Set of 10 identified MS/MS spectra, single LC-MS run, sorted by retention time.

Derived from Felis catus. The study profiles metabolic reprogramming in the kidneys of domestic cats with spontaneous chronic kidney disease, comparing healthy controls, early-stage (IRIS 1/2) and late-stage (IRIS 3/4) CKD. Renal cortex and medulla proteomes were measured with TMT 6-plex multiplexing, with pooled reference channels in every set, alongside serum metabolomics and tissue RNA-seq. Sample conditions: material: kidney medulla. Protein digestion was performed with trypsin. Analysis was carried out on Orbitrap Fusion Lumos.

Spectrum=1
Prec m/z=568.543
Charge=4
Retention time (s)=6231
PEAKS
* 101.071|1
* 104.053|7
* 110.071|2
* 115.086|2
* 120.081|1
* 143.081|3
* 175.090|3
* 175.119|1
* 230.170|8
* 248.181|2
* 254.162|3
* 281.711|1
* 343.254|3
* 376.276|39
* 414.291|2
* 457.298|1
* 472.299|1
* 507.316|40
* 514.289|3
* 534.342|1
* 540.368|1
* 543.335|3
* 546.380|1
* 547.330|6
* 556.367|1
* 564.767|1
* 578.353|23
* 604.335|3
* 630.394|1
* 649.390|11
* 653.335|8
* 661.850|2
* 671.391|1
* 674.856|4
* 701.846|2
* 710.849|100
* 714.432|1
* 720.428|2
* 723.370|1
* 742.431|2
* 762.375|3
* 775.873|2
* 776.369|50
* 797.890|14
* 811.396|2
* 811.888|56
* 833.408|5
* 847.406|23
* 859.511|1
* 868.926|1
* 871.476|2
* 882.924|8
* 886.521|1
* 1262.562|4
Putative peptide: (tmt)-LAEQAERYDDMAAAMK(tmt)
Confidence: 99%
Alternatives: -
Identified fragments: imm(Q) = 101.071 | imm(M) = 104.053 | AA-CO internal = 115.086 | AA internal = 143.081 | intact tag = 230.170 | y(2)++ = 254.162 | b(1) = 343.254 | y(1) = 376.276 | b(2) = 414.291 | y(2) = 507.316 | b(7)++ = 514.289 | b(3) = 543.335 | y(3) = 578.353 | y(4) = 649.390 | b(9)++ = 653.335 | b(4) = 671.391 | b(10)-H2O++ = 701.846 | b(10)++ = 710.849 | a(5) = 714.432 | y(5) = 720.428 | b(5) = 742.431 | b(11)++ = 776.369 | b(12)++ = 811.888 | b(13)++ = 847.406 | b(6) = 871.476 | b(14)++ = 882.924

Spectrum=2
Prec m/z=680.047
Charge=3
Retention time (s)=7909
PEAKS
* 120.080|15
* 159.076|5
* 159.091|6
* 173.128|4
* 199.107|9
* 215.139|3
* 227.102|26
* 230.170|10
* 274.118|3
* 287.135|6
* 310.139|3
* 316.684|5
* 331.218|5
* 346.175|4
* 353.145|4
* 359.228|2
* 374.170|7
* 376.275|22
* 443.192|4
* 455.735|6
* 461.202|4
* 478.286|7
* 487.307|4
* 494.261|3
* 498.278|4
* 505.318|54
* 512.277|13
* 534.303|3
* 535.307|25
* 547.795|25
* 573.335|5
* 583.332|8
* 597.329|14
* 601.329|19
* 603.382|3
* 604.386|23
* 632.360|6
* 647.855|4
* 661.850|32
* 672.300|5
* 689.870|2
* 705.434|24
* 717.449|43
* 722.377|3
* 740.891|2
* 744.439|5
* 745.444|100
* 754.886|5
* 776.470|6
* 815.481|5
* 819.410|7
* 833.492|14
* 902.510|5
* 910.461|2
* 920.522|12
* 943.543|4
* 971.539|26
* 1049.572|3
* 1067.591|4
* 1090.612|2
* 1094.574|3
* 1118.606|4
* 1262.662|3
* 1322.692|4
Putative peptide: (tmt)-TFGPIPEFSGATVEK(tmt)
Confidence: 99%
Alternatives: -
Identified fragments: imm(F) = 120.080 | PE-CO internal = 199.107 | PE internal = 227.102 | intact tag = 230.170 | b(1) = 331.218 | PEF internal = 374.170 | y(1) = 376.275 | PEFS internal = 461.202 | b(2) = 478.286 | y(2)-H2O = 487.307 | y(2) = 505.318 | y(8)++ = 534.303 | b(3) = 535.307 | y(3) = 604.386 | b(4) = 632.360 | y(4) = 705.434 | a(5) = 717.449 | b(5) = 745.444 | y(5) = 776.470 | y(6)-H2O = 815.481 | y(6) = 833.492 | y(7)-H2O = 902.510 | y(7) = 920.522 | a(7) = 943.543 | b(7) = 971.539 | y(8)-H2O = 1049.572 | y(8) = 1067.591 | a(8) = 1090.612 | b(8) = 1118.606 | b(10) = 1262.662

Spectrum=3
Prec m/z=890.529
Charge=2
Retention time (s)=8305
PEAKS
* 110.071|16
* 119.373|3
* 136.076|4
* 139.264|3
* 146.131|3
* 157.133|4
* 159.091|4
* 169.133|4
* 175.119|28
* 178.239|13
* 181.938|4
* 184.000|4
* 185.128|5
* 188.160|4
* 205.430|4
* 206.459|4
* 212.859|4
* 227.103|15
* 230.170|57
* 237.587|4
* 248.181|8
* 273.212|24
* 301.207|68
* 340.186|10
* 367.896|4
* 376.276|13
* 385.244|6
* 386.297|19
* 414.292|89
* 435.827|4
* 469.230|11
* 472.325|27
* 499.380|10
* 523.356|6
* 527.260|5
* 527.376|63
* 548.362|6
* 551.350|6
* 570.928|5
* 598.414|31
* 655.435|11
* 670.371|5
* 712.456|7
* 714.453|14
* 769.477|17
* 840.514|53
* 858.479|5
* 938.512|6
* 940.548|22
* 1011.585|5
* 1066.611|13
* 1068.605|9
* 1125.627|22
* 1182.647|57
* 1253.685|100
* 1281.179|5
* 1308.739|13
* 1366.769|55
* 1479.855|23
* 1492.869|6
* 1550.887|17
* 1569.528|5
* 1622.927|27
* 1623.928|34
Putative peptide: (tmt)-ALIAGGGAPEIELALR
Confidence: 99%
Alternatives: -
Identified fragments: IA-CO internal = 157.133 | y(1) = 175.119 | IA internal = 185.128 | PE internal = 227.103 | intact tag = 230.170 | a(1) = 273.212 | b(1) = 301.207 | PEI internal = 340.186 | a(2) = 386.297 | b(2) = 414.292 | PEIE internal = 469.230 | y(4) = 472.325 | a(3) = 499.380 | b(3) = 527.376 | b(4) = 598.414 | b(5) = 655.435 | b(6) = 712.456 | y(6) = 714.453 | b(7) = 769.477 | b(8) = 840.514 | y(8) = 940.548 | y(9) = 1011.585 | b(10) = 1066.611 | y(10) = 1068.605 | y(11) = 1125.627 | y(12) = 1182.647 | y(13) = 1253.685 | b(12) = 1308.739 | y(14) = 1366.769 | y(15) = 1479.855 | b(14) = 1492.869

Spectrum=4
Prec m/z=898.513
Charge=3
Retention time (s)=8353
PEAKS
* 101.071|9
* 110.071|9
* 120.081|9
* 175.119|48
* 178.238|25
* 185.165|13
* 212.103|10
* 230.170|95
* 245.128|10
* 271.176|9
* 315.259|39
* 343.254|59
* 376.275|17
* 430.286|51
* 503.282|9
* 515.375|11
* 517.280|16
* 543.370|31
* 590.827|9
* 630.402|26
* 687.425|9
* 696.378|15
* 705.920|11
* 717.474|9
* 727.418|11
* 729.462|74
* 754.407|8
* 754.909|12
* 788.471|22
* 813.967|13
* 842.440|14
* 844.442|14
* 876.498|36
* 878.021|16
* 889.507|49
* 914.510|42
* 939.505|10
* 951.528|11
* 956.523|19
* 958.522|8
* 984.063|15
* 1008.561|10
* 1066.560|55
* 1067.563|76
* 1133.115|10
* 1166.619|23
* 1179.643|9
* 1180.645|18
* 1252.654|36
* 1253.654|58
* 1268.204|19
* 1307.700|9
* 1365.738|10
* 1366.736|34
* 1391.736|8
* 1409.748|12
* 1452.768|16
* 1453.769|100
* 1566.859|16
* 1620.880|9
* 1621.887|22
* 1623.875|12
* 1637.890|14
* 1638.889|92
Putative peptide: (tmt)-TGEPIPDQLLK(tmt)EPPFPLSTR
Confidence: 90%
Alternatives: -
Identified fragments: imm(Q) = 101.071 | imm(F) = 120.081 | y(1) = 175.119 | intact tag = 230.170 | b(3) = 517.280 | b(5) = 727.418 | y(13)++ = 878.021 | y(8) = 914.510 | b(7) = 939.505 | y(15)++ = 984.063 | b(8) = 1067.563 | b(9) = 1180.645

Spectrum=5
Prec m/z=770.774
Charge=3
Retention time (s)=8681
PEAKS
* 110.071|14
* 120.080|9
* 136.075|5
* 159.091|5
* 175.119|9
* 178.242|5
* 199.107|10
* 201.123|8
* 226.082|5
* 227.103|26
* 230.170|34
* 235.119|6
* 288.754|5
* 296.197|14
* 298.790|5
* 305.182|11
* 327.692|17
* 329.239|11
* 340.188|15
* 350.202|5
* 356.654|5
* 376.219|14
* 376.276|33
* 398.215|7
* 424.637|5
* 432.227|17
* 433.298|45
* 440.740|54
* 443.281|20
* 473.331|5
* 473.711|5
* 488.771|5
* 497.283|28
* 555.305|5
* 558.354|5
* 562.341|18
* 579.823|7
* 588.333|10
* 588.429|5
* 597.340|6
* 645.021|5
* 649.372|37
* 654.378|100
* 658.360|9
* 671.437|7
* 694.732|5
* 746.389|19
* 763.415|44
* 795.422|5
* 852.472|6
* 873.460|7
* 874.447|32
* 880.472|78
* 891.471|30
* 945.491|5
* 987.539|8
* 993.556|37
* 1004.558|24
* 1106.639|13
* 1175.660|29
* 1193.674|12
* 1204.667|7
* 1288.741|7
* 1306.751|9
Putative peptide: (tmt)-VNPNPELLSLLQNSEGK(tmt)
Confidence: 99%
Alternatives: -
Identified fragments: PE-CO internal = 199.107 | LS internal = 201.123 | PE internal = 227.103 | intact tag = 230.170 | b(1) = 329.239 | PEL internal = 340.188 | y(1) = 376.276 | y(2) = 433.298 | b(2) = 443.281 | y(3) = 562.341 | y(4) = 649.372 | b(4) = 654.378 | y(5)-NH3 = 746.389 | y(5) = 763.415 | a(6) = 852.472 | y(6)-H2O = 873.460 | y(6)-NH3 = 874.447 | b(6) = 880.472 | y(6) = 891.471 | y(7)-NH3 = 987.539 | b(7) = 993.556 | y(7) = 1004.558 | b(8) = 1106.639 | b(9)-H2O = 1175.660 | b(9) = 1193.674 | y(9) = 1204.667 | b(10)-H2O = 1288.741 | b(10) = 1306.751

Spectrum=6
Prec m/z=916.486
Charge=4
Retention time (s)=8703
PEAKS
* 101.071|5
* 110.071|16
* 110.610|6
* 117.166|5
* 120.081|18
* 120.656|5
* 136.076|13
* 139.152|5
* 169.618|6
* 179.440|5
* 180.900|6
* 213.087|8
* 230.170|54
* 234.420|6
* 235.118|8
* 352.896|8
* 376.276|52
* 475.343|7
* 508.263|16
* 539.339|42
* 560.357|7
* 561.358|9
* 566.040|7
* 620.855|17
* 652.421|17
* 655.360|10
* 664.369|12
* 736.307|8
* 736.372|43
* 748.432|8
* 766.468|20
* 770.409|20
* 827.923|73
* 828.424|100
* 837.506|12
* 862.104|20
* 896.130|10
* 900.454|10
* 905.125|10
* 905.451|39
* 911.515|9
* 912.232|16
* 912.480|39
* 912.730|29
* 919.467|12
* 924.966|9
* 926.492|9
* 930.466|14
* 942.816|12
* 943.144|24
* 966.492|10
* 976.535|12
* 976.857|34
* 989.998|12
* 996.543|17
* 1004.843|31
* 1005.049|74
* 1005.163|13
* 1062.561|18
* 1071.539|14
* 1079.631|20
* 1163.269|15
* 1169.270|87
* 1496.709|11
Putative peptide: (tmt)-YDLDFK(tmt)SPDDPSRYITPDELANLYK(tmt)
Confidence: 99%
Alternatives: -
Identified fragments: imm(F) = 120.081 | imm(Y) = 136.076 | PD internal = 213.087 | intact tag = 230.170 | y(1) = 376.276 | b(2) = 508.263 | y(2) = 539.339 | b(6)++ = 620.855 | y(3) = 652.421 | b(7)-H2O++ = 655.360 | b(7)++ = 664.369 | b(4) = 736.372 | y(4) = 766.468 | b(9)++ = 770.409 | b(10)++ = 827.923 | b(10)++ M+1 = 828.424 | y(5) = 837.506 | b(18)+++ = 862.104 | b(19)+++ = 905.125 | parent-NH3++++ = 912.232 | parent-NH3++++ M+1 = 912.480 | parent-NH3++++ M+2 = 912.730 | b(20)+++ = 942.816 | b(20)+++ M+1 = 943.144 | b(21)+++ = 966.492 | y(15)-NH3++ = 996.543 | y(15)++ = 1005.049 | y(16)++ = 1062.561 | y(7) = 1079.631

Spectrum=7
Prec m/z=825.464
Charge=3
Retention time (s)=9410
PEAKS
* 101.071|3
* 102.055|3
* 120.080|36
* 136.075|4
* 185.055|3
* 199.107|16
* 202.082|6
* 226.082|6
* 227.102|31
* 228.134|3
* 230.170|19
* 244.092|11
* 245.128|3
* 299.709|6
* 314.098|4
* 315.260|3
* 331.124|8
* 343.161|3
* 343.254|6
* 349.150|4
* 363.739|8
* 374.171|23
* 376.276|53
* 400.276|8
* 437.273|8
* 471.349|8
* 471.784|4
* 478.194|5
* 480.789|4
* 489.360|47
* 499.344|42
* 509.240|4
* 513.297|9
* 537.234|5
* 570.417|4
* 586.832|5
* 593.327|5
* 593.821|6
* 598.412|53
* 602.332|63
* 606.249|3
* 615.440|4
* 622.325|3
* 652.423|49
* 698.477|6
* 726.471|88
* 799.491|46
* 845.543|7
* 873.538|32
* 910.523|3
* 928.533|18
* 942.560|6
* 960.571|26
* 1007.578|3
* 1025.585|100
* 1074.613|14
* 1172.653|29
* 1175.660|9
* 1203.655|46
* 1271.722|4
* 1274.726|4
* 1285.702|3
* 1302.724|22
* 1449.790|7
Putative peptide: (tmt)-IGVVQFSNEVFPEFYLK(tmt)
Confidence: 99%
Alternatives: -
Identified fragments: imm(Q) = 101.071 | imm(E) = 102.055 | imm(F) = 120.080 | imm(Y) = 136.075 | PE-CO internal = 199.107 | SN internal = 202.082 | NE-H2O internal = 226.082 | PE internal = 227.102 | VQ internal = 228.134 | intact tag = 230.170 | NE internal = 244.092 | FP internal = 245.128 | a(1) = 315.260 | SNE internal = 331.124 | NEV internal = 343.161 | b(1) = 343.254 | FSN internal = 349.150 | FPE internal = 374.171 | y(1) = 376.276 | b(2) = 400.276 | a(3) = 471.349 | FSNE internal = 478.194 | y(2) = 489.360 | b(3) = 499.344 | y(6)++ = 513.297 | PEFY internal = 537.234 | a(4) = 570.417 | y(7)++ = 586.832 | b(4) = 598.412 | y(3) = 652.423 | a(5) = 698.477 | b(5) = 726.471 | y(4) = 799.491 | a(6) = 845.543 | b(6) = 873.538 | y(5)-H2O = 910.523 | y(5) = 928.533 | b(7)-H2O = 942.560 | b(7) = 960.571 | y(6)-H2O = 1007.578 | y(6) = 1025.585 | b(8) = 1074.613 | y(7) = 1172.653 | a(9) = 1175.660 | b(9) = 1203.655 | y(8) = 1271.722 | a(10) = 1274.726 | b(10)-NH3 = 1285.702 | b(10) = 1302.724 | b(11) = 1449.790

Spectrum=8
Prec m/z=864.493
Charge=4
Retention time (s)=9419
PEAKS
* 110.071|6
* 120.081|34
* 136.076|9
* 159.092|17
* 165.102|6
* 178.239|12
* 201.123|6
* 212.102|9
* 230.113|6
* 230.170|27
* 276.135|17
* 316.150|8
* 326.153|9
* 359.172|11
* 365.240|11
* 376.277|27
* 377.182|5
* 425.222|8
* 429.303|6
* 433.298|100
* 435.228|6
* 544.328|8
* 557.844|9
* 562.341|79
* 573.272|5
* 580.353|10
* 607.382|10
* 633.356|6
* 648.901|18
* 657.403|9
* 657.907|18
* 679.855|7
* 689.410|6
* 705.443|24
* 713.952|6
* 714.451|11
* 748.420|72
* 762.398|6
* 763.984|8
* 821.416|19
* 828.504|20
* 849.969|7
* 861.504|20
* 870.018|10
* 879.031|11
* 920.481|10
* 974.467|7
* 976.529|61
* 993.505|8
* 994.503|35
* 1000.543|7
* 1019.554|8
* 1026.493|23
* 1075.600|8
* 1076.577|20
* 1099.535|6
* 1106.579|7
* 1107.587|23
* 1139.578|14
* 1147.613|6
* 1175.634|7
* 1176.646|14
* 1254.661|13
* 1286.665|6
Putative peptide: (tmt)-K(tmt)EVVEAVTIVETPPMVVVGVVGYVETPR
Confidence: 90%
Alternatives: -
Identified fragments: imm(Y) = 136.076 | intact tag = 230.170 | PPM internal = 326.153 | PPMV internal = 425.222 | b(6)++ = 557.844 | b(7)++ = 607.382 | b(8)-H2O++ = 648.901 | b(8)++ = 657.907 | b(9)-H2O++ = 705.443 | b(9)++ = 714.451 | b(10)++ = 763.984 | y(7) = 821.416 | b(11)++ = 828.504 | y(16)++ = 849.969 | b(12)-H2O++ = 870.018 | b(12)++ = 879.031 | y(8) = 920.481 | y(9) = 1019.554 | y(10) = 1076.577 | y(11) = 1175.634

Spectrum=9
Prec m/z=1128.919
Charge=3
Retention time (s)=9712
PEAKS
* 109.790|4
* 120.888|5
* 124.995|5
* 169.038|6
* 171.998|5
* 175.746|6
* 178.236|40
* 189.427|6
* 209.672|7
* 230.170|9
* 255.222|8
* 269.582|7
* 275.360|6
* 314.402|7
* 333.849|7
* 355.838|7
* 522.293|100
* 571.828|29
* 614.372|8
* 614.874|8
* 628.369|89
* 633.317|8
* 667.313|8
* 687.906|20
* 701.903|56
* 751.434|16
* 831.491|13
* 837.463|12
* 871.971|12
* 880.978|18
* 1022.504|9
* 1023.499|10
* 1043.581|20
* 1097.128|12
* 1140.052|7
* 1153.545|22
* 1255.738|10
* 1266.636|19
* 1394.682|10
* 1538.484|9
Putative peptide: (tmt)-DK(tmt)EPDVLFVGDSMVQLMQQYEIWR
Confidence: 99%
Alternatives: -
Identified fragments: intact tag = 230.170 | b(5)++ = 522.293 | b(6)++ = 571.828 | b(7)++ = 628.369 | b(8)++ = 701.903 | b(9)++ = 751.434 | b(3) = 831.491 | b(11)++ = 837.463 | b(12)-H2O++ = 871.971 | b(12)++ = 880.978 | y(7) = 1022.504 | y(7) M+1 = 1023.499 | b(5) = 1043.581 | y(8) = 1153.545 | b(7) = 1255.738 | y(9) = 1266.636 | y(10) = 1394.682

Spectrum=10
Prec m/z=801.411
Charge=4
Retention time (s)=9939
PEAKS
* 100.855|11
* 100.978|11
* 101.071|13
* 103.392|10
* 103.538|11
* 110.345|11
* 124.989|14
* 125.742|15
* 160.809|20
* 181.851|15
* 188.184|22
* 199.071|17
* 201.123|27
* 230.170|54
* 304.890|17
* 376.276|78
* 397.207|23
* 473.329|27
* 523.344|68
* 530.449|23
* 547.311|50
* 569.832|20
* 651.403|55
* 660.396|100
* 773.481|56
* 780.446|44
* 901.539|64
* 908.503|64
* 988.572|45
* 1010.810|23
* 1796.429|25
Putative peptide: (tmt)-VSMILQSPAFC(cam)EELESMIQEQFK(tmt)
Confidence: 90%
Alternatives: -
Identified fragments: imm(Q) = 101.071 | intact tag = 230.170 | y(1) = 376.276 | y(2) = 523.344 | b(3) = 547.311 | y(3) = 651.403 | b(4) = 660.396 | b(5) = 773.481 | y(4) = 780.446 | b(6) = 901.539 | y(5) = 908.503 | b(7) = 988.572